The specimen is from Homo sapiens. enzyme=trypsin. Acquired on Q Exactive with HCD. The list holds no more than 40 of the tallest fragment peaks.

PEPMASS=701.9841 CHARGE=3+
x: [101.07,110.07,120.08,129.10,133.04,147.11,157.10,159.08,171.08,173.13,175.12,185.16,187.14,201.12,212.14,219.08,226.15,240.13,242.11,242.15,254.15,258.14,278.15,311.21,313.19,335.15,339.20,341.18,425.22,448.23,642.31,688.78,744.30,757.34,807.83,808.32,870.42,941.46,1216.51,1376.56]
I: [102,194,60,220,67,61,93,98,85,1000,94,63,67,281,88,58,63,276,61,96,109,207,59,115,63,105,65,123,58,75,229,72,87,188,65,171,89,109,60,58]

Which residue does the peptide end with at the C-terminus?
Residue: arginine (R).

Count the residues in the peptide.
17 residues.

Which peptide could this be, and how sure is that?
SLGTIQQC(+57.02)C(+57.02)DAIDH(+57.02)LC(+57.02)R (confidence 0.90)

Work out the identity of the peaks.
101.07 (imm Q), 110.07 (imm H), 133.04 (imm C(cam)), 159.08 (GT internal), 173.13 (a2), 175.12 (y1), 201.12 (b2), 240.13 (b3-H2O), 242.15 (IQ internal), 258.14 (b3), 335.15 (y2), 341.18 (b4-H2O), 448.23 (y3), 642.31 (y4), 688.78 (y10²⁺), 744.30 (y11-NH3²⁺), 757.34 (y5), 807.83 (y12-H2O²⁺), 808.32 (y12-NH3²⁺), 870.42 (y6), 941.46 (y7), 1216.51 (y9), 1376.56 (y10)

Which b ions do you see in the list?
b2 and b3.